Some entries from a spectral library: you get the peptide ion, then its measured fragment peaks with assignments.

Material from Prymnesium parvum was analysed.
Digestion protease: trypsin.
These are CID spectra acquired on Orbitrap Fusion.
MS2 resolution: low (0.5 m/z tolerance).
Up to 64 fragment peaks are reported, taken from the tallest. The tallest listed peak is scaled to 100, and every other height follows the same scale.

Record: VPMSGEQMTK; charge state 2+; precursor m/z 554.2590
169.1 / 3% <a2>
197.2 / 7% <b2>
229.2 / 5%
288.2 / 4%
310.3 / 4% <b3-H2O>
315.1 / 4%
328.1 / 4%
346.2 / 3%
347.1 / 3%
379.2 / 3% <y3>
396.7 / 3%
415.2 / 7% <b4>
453.1 / 4%
453.7 / 5%
456.2 / 7%
462.2 / 8%
481.3 / 3%
490.2 / 6%
493.3 / 4%
494.3 / 4%
496.7 / 4%
502.1 / 3%
504.3 / 4%
504.7 / 100% <y9(2+)>
505.5 / 6%
507.3 / 4% <y4>
518.1 / 3%
519.3 / 4%
522.1 / 3%
522.6 / 4%
523.1 / 4%
524.4 / 4%
531.0 / 3%
531.7 / 3%
532.3 / 7%
533.5 / 3%
535.6 / 3%
536.3 / 25%
537.0 / 3%
542.0 / 4%
542.5 / 5%
544.8 / 37%
545.3 / 41% <parent-H2O(2+)>
545.7 / 7%
546.4 / 3%
644.3 / 5%
693.1 / 4%
693.4 / 5% <y6>
705.4 / 3%
708.4 / 3%
729.4 / 4% <b7>
743.4 / 4%
780.4 / 25% <y7>
780.8 / 3%
792.2 / 5%
792.5 / 3%
793.5 / 5%
795.4 / 5%
860.5 / 3% <b8>
862.4 / 5%
863.4 / 4%
911.5 / 29% <y8>
961.5 / 4% <b9>
1008.5 / 8% <y9>
Probability: 99%